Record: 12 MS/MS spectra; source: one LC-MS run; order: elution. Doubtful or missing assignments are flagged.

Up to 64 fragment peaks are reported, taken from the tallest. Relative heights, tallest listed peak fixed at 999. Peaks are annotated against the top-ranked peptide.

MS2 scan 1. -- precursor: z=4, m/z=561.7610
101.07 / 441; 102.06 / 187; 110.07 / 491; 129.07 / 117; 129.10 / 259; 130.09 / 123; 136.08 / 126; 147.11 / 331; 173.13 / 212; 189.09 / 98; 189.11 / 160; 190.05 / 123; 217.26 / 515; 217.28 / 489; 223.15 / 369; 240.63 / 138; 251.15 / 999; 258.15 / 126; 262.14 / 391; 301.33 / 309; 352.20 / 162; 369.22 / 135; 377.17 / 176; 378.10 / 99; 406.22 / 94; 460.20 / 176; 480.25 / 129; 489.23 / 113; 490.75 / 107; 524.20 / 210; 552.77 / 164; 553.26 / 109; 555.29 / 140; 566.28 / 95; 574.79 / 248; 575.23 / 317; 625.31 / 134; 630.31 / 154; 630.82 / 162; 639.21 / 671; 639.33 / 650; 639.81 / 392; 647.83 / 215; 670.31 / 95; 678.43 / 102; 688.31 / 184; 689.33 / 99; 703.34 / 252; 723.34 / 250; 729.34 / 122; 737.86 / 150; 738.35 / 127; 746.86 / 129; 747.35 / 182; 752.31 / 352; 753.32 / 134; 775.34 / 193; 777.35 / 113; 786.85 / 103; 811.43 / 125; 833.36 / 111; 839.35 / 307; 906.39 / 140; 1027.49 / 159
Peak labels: 147.11 y1, 262.14 y2, 377.17 y3, 189.09 y3²⁺, 524.20 y4, 752.31 y6, 839.35 y7, 251.15 b2, 352.20 b3, 480.25 b4, 240.63 b4²⁺, 723.34 b6, 490.75 b8²⁺, 574.79 b10²⁺, 703.34 b12²⁺, 746.86 b13²⁺, 129.10 y1-H2O, 130.09 y1-NH3, 460.20 y4-CH4SO, 575.23 y5-CH4SO, 688.31 y6-CH4SO, 775.34 y7-CH4SO, 566.28 b10-NH3²⁺, 630.31 b11-H2O²⁺, 737.86 b13-H2O²⁺, 738.35 b13-NH3²⁺, 223.15 a2, 378.10 int. DM(+15.99)D, 101.07 immonium Q, 102.06 immonium E, 110.07 immonium H
Match: HLTQQDTRPAEQSLDM(+15.99)DDK (very high, 99%)

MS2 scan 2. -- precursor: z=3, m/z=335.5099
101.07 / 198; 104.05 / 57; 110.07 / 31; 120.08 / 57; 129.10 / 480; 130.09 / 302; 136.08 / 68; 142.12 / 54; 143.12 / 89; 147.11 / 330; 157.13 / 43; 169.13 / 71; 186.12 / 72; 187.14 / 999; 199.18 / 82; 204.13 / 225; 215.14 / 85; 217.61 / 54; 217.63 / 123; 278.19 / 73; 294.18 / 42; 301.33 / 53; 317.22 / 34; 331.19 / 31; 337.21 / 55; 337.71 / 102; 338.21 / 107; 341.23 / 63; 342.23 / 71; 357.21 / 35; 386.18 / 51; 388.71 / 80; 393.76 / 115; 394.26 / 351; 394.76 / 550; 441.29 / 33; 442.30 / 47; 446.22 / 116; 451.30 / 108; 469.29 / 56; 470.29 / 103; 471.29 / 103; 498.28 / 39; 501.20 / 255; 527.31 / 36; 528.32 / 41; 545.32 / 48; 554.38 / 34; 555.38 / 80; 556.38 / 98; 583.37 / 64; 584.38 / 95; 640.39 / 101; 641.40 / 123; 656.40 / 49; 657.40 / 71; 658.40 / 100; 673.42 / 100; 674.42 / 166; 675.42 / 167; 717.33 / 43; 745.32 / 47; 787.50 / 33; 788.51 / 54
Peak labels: 147.11 y1, 294.18 y2, 331.19 y5²⁺, 388.71 y6²⁺, 446.22 y7²⁺, 129.10 y1-H2O, 130.09 y1-NH3, 120.08 immonium F
Match: LDDRNPFK (high, 90%)

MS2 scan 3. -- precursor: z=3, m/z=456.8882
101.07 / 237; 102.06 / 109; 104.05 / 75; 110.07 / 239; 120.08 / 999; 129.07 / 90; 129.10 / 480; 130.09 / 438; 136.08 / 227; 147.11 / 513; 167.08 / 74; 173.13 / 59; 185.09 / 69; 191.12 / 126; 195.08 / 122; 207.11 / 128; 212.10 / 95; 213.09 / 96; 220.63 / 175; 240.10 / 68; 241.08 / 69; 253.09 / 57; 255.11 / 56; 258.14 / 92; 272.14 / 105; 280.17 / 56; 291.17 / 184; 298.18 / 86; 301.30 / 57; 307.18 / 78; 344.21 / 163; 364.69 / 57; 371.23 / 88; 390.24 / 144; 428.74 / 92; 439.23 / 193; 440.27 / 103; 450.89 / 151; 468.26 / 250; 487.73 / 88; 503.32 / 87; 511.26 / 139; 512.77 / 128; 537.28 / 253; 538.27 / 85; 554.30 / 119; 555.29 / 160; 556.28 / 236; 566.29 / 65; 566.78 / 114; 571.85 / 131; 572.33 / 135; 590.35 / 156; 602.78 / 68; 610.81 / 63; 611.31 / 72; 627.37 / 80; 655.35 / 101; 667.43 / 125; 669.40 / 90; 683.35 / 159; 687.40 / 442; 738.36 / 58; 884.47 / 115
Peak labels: 147.11 y1, 439.23 y7²⁺, 512.77 y8²⁺, 556.28 y9²⁺, 129.10 y1-H2O, 130.09 y1-NH3, 258.14 y2-H2O, 240.10 b2-H2O, 241.08 b2-NH3, 487.73 b8-H2O²⁺, 602.78 b10-H2O²⁺, 101.07 a1, 450.89 prec-H2O³⁺, 102.06 immonium E, 120.08 immonium F
Match: QESFCRLQTEK (high, 90%)
Probably co-isolated: DRPVSQPSLVGSK (3+), giving 272.14 b2, 291.17 y3, 390.24 y4, 468.26 b4, 555.29 b5, 590.35 y6, 683.35 b6, 687.40 y7

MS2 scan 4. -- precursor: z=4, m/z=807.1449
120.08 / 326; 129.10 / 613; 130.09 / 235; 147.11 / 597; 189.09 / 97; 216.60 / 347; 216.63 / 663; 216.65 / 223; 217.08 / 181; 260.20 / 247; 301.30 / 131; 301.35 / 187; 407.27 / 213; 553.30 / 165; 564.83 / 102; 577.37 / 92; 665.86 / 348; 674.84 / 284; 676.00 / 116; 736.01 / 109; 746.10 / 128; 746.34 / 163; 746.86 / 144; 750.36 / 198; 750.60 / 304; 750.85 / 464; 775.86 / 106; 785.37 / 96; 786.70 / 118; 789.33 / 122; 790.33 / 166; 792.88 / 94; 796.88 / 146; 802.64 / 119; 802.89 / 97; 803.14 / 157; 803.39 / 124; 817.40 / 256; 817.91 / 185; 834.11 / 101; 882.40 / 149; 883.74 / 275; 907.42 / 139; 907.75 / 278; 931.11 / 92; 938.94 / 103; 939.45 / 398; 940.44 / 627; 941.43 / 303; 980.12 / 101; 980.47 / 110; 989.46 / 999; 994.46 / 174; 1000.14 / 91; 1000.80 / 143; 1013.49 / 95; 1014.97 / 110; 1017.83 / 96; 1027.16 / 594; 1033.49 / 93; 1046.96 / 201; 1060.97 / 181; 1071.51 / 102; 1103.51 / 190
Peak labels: 147.11 y1, 260.20 y2, 407.27 y3, 577.37 y5, 553.30 y9²⁺, 674.84 y11²⁺, 796.88 y13²⁺, 1000.14 y26³⁺, 564.83 b10²⁺, 665.86 b12²⁺, 817.40 b15²⁺, 939.45 b17²⁺, 1060.97 b19²⁺, 750.36 b20³⁺, 883.74 b23³⁺, 907.42 b24³⁺, 940.44 b25³⁺, 989.46 b26³⁺, 1027.16 b27³⁺, 129.10 y1-H2O, 130.09 y1-NH3, 994.46 b18-H2O²⁺, 802.64 prec-H2O⁴⁺, 802.89 prec-NH3⁴⁺, 189.09 int. ES-CO, 217.08 int. ES, 120.08 immonium F, 803.14 prec-NH3⁴⁺ iso1, 907.75 b24³⁺ iso1
Match: VKPPRPRAPESDMGDEDQDQERDAVFLK (high, 90%)

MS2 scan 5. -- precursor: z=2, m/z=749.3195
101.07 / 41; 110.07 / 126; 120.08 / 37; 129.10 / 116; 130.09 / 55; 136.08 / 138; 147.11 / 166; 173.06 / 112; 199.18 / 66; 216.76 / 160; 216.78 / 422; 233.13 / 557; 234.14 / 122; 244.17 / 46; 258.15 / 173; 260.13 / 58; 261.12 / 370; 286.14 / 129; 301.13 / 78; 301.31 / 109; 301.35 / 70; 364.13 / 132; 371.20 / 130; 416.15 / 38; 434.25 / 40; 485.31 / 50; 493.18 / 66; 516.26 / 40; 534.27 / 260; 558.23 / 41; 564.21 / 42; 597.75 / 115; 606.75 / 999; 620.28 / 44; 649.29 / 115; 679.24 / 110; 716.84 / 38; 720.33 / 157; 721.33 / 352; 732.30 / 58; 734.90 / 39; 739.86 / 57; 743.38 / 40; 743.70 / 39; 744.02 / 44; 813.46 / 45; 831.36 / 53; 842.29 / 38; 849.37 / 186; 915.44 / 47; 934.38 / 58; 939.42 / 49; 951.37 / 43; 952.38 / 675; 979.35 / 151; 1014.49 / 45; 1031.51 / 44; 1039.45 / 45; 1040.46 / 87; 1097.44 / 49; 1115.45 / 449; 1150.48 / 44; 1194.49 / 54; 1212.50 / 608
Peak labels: 147.11 y1, 234.14 y2, 371.20 y3, 534.27 y4, 649.29 y5, 720.33 y6, 849.37 y7, 952.38 y8, 1115.45 y9, 558.23 y9²⁺, 1212.50 y10, 606.75 y10²⁺, 173.06 b2, 286.14 b3, 129.10 y1-H2O, 130.09 y1-NH3, 516.26 y4-H2O, 831.36 y7-H2O, 934.38 y8-H2O, 1097.44 y9-H2O, 1194.49 y10-H2O, 597.75 y10-H2O²⁺, 258.15 a3, 233.13 int. PY-CO, 261.12 int. PY, 301.13 int. YH, 364.13 int. PYC, 416.15 int. DYH, 493.18 int. PYCE, 679.24 int. PYCEAD, 110.07 immonium H, 136.08 immonium Y
Match: DGLPYCEADYHSK (very high, 99%)

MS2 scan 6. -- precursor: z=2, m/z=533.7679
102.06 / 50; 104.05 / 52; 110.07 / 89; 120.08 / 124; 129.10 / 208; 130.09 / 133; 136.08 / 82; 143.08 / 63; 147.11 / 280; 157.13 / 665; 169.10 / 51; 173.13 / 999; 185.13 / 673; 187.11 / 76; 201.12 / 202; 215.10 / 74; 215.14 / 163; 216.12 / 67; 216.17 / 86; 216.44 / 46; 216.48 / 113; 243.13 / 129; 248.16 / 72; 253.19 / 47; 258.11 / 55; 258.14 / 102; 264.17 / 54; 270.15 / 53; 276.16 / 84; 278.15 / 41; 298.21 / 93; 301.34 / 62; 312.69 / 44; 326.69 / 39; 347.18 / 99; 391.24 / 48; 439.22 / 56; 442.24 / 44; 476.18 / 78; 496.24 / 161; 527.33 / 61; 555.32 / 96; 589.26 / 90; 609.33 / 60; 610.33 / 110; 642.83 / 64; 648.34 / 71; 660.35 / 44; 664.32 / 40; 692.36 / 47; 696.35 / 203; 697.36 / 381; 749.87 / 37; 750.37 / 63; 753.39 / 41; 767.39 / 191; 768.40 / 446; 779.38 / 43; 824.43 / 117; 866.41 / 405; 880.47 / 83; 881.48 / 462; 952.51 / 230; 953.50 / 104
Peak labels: 147.11 y1, 278.15 y2, 391.24 y3, 648.34 y5, 779.38 y6, 866.41 y7, 201.12 b2, 129.10 y1-H2O, 130.09 y1-NH3, 270.15 b3-H2O, 173.13 a2, 476.18 int. SMEQ, 102.06 immonium E, 104.05 immonium M
Match: SISMEQLMK (very high, 99%)
Probably co-isolated: LALASLGYEK (2+), giving 185.13 b2, 276.16 y2, 298.21 b3, 439.22 y3, 496.24 y4, 609.33 y5, 696.35 y6, 767.39 y7, 880.47 y8

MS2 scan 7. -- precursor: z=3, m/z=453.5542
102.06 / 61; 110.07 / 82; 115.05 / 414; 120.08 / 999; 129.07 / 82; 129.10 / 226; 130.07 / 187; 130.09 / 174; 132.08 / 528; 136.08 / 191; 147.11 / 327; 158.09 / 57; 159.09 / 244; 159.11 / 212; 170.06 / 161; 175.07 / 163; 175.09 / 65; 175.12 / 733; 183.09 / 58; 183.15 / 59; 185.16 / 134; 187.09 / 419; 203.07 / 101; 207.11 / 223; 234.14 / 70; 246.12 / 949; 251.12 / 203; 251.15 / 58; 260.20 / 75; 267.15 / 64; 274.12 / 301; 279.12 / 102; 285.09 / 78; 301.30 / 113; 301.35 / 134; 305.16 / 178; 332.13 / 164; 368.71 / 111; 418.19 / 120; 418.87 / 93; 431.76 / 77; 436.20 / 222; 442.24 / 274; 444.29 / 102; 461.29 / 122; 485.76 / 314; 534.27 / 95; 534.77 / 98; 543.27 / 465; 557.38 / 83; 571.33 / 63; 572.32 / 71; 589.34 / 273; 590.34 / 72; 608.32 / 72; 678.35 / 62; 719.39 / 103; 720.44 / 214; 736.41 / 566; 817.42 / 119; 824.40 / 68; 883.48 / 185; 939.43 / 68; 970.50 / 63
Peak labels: 147.11 y1, 234.14 y2, 589.34 y5, 736.41 y6, 368.71 y6²⁺, 883.48 y7, 442.24 y7²⁺, 970.50 y8, 485.76 y8²⁺, 543.27 y9²⁺, 274.12 b2, 129.10 y1-H2O, 130.09 y1-NH3, 571.33 y5-H2O, 572.32 y5-NH3, 719.39 y6-NH3, 534.27 y9-H2O²⁺, 246.12 a2, 175.07 int. DS-CO, 203.07 int. DS, 120.08 immonium F, 159.09 immonium W, 534.77 y9-H2O²⁺ iso1
Match: SWDSFFQRASK (very high, 99%)

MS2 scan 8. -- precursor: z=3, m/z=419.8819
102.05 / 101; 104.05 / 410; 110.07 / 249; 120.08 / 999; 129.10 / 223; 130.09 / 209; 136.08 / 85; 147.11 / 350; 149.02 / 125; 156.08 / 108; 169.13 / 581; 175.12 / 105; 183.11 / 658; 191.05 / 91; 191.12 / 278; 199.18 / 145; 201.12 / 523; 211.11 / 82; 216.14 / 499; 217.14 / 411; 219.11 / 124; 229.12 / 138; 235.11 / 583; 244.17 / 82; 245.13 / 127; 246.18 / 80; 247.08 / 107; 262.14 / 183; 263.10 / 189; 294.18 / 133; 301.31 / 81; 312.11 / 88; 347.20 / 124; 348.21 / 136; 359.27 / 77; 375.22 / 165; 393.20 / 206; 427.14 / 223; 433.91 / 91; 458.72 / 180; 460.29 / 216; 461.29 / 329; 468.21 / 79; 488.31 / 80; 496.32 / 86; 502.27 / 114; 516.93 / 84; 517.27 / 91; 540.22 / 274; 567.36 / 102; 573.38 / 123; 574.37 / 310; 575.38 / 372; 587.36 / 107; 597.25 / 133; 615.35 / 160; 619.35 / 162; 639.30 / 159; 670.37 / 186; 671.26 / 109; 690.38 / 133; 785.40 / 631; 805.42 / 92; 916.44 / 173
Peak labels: 147.11 y1, 246.18 y2, 359.27 y3, 496.32 y4, 567.36 y5, 670.37 y6, 785.40 y7, 393.20 y7²⁺, 916.44 y8, 458.72 y8²⁺, 229.12 b2, 129.10 y1-H2O, 130.09 y1-NH3, 211.11 b2-H2O, 102.05 a1, 201.12 a2, 312.11 int. CAH, 427.14 int. DCAH, 104.05 immonium M, 110.07 immonium H
Match: EVLMDCAHLVK (very high, 99%)

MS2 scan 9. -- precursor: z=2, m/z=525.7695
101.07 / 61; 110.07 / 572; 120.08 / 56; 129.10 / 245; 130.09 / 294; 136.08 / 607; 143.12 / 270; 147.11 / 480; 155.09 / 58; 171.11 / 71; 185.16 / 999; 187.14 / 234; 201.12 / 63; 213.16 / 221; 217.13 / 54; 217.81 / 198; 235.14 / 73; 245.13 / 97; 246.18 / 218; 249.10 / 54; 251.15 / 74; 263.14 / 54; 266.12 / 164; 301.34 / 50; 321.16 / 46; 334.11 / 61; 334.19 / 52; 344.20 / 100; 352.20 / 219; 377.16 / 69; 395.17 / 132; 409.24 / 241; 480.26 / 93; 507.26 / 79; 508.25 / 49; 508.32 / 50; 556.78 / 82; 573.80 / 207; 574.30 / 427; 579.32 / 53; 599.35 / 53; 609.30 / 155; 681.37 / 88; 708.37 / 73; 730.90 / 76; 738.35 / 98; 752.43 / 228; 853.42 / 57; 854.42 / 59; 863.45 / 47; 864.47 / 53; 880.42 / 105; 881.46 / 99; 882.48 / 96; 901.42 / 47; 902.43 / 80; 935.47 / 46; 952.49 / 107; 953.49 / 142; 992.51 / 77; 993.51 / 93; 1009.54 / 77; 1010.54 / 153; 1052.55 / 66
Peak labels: 147.11 y1, 321.16 y3, 880.42 y8, 171.11 b2, 129.10 y1-H2O, 130.09 y1-NH3, 143.12 a2
Match: AVSDMLIACK (high, 90%)

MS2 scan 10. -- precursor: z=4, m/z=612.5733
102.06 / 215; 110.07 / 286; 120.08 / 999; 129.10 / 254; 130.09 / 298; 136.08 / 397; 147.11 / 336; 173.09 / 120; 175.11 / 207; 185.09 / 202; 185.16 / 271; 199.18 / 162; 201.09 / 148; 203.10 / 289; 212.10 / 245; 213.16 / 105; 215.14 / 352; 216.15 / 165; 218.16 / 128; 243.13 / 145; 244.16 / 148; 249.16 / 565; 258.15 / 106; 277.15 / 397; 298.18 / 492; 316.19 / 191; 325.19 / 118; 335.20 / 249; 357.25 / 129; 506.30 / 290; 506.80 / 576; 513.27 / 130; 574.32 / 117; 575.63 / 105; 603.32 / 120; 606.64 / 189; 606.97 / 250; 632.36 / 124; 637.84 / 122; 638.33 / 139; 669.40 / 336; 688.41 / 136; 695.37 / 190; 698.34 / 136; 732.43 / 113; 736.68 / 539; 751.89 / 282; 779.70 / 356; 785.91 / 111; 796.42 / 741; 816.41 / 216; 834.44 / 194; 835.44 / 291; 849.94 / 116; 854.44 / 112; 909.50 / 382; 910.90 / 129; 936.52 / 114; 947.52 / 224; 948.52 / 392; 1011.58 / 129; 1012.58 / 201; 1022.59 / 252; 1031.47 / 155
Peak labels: 147.11 y1, 244.16 y2, 357.25 y3, 669.40 y6, 335.20 y6²⁺, 249.16 b4²⁺, 936.52 b7, 637.84 b10²⁺, 751.89 b12²⁺, 816.41 b13²⁺, 129.10 y1-H2O, 130.09 y1-NH3, 325.19 int. NLP, 102.06 immonium E, 110.07 immonium H, 120.08 immonium F, 136.08 immonium Y, 638.33 b10²⁺ iso1
Match: VQRIYLYHNSLDEFPTNLPK (high, 90%)

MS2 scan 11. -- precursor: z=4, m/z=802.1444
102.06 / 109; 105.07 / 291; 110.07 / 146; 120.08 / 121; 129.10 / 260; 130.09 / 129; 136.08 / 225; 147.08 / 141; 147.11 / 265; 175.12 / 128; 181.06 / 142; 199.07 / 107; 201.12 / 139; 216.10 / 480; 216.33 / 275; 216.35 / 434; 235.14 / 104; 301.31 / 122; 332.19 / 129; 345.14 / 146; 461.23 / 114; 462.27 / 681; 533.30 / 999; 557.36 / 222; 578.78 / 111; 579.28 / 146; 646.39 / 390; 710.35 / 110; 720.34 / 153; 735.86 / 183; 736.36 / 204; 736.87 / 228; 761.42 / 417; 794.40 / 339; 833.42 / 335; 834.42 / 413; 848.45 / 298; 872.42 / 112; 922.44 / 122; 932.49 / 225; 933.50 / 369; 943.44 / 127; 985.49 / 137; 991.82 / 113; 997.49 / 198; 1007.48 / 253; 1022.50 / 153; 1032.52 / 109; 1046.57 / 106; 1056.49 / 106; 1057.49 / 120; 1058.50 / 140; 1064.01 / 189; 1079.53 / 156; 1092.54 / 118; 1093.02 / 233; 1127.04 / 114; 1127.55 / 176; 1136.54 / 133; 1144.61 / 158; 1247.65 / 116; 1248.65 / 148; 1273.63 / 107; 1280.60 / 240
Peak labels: 175.12 y1, 462.27 y4, 533.30 y5, 646.39 y6, 761.42 y7, 848.45 y8, 1022.50 y10, 1079.53 y11, 985.49 y19²⁺, 997.49 y27³⁺, 216.10 b2, 345.14 b3, 872.42 b14²⁺, 1007.48 b17²⁺, 1064.01 b18²⁺, 1092.54 b19²⁺, 1280.60 b23²⁺, 199.07 b2-NH3, 1127.04 b20-H2O²⁺, 201.12 int. TV, 102.06 immonium E, 110.07 immonium H, 136.08 immonium Y
Match: SQEYEQRLAMLQEHVGNLGSSSDLASTVR (high, 90%)
Probably co-isolated: WRVENQENVSNLVIDDTELK (3+), giving 147.11 y1, 720.34 y6, 833.42 y7, 932.49 y8, 1056.49 b8

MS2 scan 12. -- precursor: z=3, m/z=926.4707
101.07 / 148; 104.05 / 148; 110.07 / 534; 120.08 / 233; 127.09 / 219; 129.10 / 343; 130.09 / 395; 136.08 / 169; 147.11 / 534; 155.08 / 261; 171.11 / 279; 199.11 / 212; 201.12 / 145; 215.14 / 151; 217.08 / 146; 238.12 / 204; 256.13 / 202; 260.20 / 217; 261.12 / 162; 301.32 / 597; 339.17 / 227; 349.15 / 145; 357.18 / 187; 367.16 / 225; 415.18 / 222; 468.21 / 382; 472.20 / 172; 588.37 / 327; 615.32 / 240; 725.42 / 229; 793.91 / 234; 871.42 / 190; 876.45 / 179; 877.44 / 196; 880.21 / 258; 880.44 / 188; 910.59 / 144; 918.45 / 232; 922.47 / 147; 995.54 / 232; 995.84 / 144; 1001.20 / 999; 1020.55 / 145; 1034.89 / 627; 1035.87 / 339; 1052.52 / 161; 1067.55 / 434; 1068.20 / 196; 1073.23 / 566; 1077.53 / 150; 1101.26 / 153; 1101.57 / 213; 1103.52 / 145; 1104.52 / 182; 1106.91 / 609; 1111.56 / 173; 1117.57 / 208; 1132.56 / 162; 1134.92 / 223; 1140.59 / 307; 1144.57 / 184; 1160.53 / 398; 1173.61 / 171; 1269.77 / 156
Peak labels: 147.11 y1, 260.20 y2, 910.59 y8, 1269.77 y11, 415.18 b3, 129.10 y1-H2O, 130.09 y1-NH3, 1173.61 y21-NH3²⁺, 1103.52 b9-H2O, 1104.52 b9-NH3, 1160.53 b10-H2O, 101.07 immonium Q, 104.05 immonium M, 110.07 immonium H, 136.08 immonium Y
Match: MPWQNVEHVGDQSPYVTSVILHIK (low, 60%)

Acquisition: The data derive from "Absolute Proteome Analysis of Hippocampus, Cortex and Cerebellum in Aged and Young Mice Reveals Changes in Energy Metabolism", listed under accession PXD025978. Organism of origin: Mus musculus. Sample details: strain: C57BL/10J; extract: SDS lysate, MED FASP LysC and trypsin digest. Digestion of the proteins employed trypsin. The instrument in this experiment was Q Exactive HF; ions were fragmented by HCD.